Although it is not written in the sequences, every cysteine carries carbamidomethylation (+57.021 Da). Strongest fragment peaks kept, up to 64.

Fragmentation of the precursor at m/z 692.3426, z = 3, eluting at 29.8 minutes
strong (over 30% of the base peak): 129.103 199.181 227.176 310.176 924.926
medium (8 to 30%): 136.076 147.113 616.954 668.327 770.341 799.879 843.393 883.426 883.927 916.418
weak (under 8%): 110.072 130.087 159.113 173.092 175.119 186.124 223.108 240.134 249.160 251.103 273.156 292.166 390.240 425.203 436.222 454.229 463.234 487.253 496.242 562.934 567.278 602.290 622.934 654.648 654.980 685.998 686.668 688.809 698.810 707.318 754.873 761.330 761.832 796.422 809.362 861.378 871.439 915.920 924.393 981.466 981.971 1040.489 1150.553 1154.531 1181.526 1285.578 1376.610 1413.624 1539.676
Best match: LIYSGKQMNDEKTAADYK (near certain)
Mods: none; Formula: C90H143N23O31S; Calculated monoisotopic mass: 2074.0041 Da; Error: +0.9 ppm; Matched intensity: 89%; Backbone bonds with an ion: 16 of 17; Protein match: Ubiquitin-like protein NEDD8 (NEDD8, Q15843); Measured neutral mass: 2074.006 Da
Annotated peaks:
- 147.113: y_1 +K
- 310.176: y_2 +Y
- 425.203: y_3 +D
- 496.242: y_4 +A
- 567.278: y_5 +A
- 668.327: y_6 +T
- 796.422: y_7 +K
- 463.234: y_8++ +E
- 1040.489: y_9 +D
- 1154.531: y_10 +N
- 1285.578: y_11 +M
- 1413.624: y_12 +Q
- 707.318: y_12++
- 799.879: y_14++ +GK
- 843.393: y_15++ +S
- 924.926: y_16++ +Y
- 616.954: y_16+++
- 981.466: y_17++ +I
- 654.648: y_17+++
- 227.176: b_2 +LI
- 390.240: b_3 +Y
- 1150.553: b_10
- 754.873: b_13++ +EKT
- 883.426: b_16++ +AAD
- 129.103: y_1-H2O
- 130.087: y_1-NH3
- 292.166: y_2-H2O
- 454.229: y_8-H2O++
- 698.810: y_12-NH3++
- 915.920: y_16-H2O++
- 916.418: y_16-NH3++
- 199.181: a_2
- 686.668: prec-NH3+++
- 173.092: TA internal
- 186.124: GK internal
- 223.108: YS-CO internal
- 251.103: YS internal
- 273.156: SGK internal
- 436.222: YSGK internal
- 136.076: immonium Y
- 654.980: y_17+++ M+1
- 883.927: b_16++ M+1
- 981.971: y_17++ M+1

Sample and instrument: The sample was sourced from Homo sapiens. The sample: strain: K562; material: cytoplasmic fraction; extract: total protein; method: nanoLC-MS/MS Q Exactive Plus, data-dependent. Digestion protease: trypsin. Acquired with HCD fragmentation.